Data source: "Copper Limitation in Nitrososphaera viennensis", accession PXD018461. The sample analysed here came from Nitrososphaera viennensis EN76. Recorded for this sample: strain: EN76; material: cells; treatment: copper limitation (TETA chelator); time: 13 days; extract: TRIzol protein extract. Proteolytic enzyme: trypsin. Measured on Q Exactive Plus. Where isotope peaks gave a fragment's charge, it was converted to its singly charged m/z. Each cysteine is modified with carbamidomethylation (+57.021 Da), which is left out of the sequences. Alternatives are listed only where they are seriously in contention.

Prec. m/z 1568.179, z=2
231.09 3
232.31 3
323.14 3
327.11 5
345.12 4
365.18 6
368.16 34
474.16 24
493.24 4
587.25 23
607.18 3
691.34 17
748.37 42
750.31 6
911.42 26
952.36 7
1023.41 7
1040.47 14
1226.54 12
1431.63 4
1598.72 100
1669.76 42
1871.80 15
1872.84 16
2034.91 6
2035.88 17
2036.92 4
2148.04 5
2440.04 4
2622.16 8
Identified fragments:
m/z 327.11: int(PSC-H2O)
m/z 345.12: int(PSC)
m/z 365.18: y3+
m/z 368.16: b3+
m/z 474.16: int(PSCE)
m/z 493.24: y5+
m/z 587.25: int(PSCEI)
m/z 691.34: y7+
m/z 748.37: y8+
m/z 750.31: int(PSCEIY)
m/z 911.42: y9+
m/z 1040.47: y10+
m/z 1226.54: y11+
m/z 1598.72: y15+
m/z 1669.76: y16+
m/z 1871.80: y18+
m/z 2034.91: y19+
Candidate sequences: {"GFYFPSCEIYSDAPAGFWEYGPTGASMK": 0.90}
Formula: C146H195N31O43S2 | Monoisotopic mass: 3134.3466 Da | Explained intensity: 82% | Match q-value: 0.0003 | Source protein: glycine--tRNA ligase (glyS, A0A060HNI3) | Position in protein: 43-70 | Neutral mass: 3134.343 Da